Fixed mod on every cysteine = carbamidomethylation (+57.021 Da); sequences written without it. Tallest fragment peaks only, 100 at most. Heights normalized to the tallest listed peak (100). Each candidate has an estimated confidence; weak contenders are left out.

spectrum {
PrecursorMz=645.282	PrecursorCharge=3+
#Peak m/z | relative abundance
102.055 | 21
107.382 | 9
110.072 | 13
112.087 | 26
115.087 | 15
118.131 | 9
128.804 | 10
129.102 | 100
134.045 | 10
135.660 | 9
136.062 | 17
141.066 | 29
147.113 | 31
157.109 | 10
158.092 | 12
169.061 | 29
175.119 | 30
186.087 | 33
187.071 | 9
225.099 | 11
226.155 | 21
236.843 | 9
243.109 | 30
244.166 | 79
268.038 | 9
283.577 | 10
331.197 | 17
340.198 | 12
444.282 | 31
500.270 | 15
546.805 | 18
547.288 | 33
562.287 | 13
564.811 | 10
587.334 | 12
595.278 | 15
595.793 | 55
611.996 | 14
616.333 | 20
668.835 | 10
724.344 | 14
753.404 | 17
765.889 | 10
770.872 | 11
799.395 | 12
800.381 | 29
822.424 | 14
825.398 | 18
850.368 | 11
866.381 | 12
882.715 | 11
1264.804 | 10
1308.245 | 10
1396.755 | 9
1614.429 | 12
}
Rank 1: no confident match

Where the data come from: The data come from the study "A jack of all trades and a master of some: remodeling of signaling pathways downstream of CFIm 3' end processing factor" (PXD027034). The analysed material came from Homo sapiens. Data were collected on Q Exactive HF.